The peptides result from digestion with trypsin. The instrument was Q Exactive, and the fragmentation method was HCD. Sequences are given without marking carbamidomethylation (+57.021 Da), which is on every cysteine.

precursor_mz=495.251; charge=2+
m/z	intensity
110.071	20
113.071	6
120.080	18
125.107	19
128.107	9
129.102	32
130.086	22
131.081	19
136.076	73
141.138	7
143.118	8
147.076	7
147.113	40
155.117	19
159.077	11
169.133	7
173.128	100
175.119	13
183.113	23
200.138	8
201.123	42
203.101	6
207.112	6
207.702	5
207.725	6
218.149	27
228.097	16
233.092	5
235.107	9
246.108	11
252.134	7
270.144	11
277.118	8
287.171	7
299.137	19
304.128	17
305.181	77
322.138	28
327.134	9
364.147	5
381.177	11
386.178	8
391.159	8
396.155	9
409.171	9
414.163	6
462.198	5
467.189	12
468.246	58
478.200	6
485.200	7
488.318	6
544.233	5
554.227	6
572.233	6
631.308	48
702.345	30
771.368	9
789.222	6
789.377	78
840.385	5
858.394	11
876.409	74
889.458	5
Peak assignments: 147.113 -> y1; 218.149 -> y2; 305.181 -> y3; 468.246 -> y4; 631.308 -> y5; 702.345 -> y6; 789.377 -> y7; 876.409 -> y8; 201.123 -> b2; 129.102 -> y1-H2O; 130.086 -> y1-NH3; 200.138 -> y2-H2O; 287.171 -> y3-H2O; 771.368 -> y7-H2O; 858.394 -> y8-H2O; 183.113 -> b2-H2O; 270.144 -> b3-H2O; 173.128 -> a2; 131.081 -> int SA-CO; 159.077 -> int SA; 207.112 -> int AY-CO; 228.097 -> int SSA-H2O; 235.107 -> int AY; 246.108 -> int SSA; 299.137 -> int YY-CO; 304.128 -> int SAY-H2O; 322.138 -> int SAY; 327.134 -> int YY; 396.155 -> int YYS-H2O; 409.171 -> int SSAY; 414.163 -> int YYS; 485.200 -> int SAYY; 136.076 -> imm. Y
Top candidate: LSSAYYSAK
ID confidence: 0.99
Next best: none in contention
PTMs: none | Calculated mass: 988.4866 Da | Measured neutral mass: 988.487 Da